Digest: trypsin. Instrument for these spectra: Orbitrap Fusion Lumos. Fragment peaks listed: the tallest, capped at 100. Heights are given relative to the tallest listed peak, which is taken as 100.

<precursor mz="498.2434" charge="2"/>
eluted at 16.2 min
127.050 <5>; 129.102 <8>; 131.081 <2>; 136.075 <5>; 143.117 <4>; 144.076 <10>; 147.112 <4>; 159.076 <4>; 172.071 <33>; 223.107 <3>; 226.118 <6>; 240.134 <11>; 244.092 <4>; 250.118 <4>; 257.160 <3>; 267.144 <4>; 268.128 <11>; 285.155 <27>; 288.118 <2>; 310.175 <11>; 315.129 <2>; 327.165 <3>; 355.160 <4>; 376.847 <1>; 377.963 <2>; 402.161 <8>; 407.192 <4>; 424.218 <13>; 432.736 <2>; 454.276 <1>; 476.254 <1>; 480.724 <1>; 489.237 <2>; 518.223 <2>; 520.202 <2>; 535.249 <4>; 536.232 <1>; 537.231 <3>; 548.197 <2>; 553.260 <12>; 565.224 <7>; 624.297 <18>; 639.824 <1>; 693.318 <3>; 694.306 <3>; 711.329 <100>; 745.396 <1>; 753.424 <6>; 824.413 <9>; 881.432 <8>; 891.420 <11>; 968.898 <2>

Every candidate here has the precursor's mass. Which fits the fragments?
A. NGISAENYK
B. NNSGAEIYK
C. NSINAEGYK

Choice A, NGISAENYK. The matched b and y ions number 10 for A, 3 for B and 3 for C.

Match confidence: 99%
Matched peaks: y_1-H2O (129.102), internal-SA-CO (131.081), imm. Y (136.075), a_2 (144.076), y_1 (147.112), internal-SA (159.076), b_2 (172.071), internal-EN (244.092), a_3 (257.160), b_3-H2O (267.144), b_3-NH3 (268.128), b_3 (285.155), internal-SAE (288.118), y_2 (310.175), internal-AEN (315.129), b_4-NH3 (355.160), internal-SAEN (402.161), y_3-NH3 (407.192), y_3 (424.218), parent-H2O^2+ (489.237), y_4-H2O (535.249), y_4-NH3 (536.232), y_4 (553.260), y_5 (624.297), y_6-H2O (693.318), y_6-NH3 (694.306), y_6 (711.329), y_7 (824.413), y_8 (881.432)